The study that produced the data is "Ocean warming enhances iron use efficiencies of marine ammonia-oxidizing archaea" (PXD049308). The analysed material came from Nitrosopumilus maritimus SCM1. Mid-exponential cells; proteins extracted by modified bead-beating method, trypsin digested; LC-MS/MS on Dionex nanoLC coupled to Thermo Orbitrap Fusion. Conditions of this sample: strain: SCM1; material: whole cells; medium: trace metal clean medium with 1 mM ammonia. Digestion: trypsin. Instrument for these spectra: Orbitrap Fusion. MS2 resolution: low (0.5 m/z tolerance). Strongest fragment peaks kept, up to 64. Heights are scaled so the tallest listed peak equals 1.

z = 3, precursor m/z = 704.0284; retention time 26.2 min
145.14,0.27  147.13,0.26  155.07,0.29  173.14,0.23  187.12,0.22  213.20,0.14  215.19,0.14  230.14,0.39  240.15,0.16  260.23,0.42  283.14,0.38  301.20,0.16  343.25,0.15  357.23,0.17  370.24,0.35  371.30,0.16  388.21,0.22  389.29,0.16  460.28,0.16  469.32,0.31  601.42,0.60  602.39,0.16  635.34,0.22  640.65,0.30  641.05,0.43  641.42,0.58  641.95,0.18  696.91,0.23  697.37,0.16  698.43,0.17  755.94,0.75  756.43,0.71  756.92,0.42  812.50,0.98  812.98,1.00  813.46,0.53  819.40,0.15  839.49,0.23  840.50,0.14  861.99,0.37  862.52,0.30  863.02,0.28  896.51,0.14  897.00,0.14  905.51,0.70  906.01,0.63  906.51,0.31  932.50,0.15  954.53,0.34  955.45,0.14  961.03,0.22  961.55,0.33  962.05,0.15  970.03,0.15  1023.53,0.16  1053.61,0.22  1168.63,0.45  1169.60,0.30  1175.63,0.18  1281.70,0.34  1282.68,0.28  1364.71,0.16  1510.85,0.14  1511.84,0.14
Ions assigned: {"a2": 145.14, "y1": 147.13, "b2-H2O": 155.07, "b2": 173.14, "y2": 260.23, "b3": 301.20, "b4-H2O": 370.24, "b4": 388.21, "y3": 389.29, "b5-H2O": 469.32, "y5": 601.42, "y5 iso1": 602.39, "y11^2": 641.42, "parent-H2O^3": 698.43, "y14^2": 812.50, "y7": 839.49, "y7 iso1": 840.50, "y16-H2O^2": 896.51, "y16^2": 905.51, "y8": 954.53, "y8 iso1": 955.45, "y9": 1053.61, "y10": 1168.63, "y10 iso1": 1169.60, "y11": 1281.70, "y11 iso1": 1282.68, "y13": 1510.85, "y13 iso1": 1511.84}
Peptide: ATQSVITQLDVDHTPDEIK - 99%
Mods: none; Molecular formula: C90H148N24O34; Error: +2.1 ppm; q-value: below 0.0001; Measured neutral mass: 2109.063 Da; Residues the ladder does not order: A1-T2, T7-Q8, H13-T14, P15-D16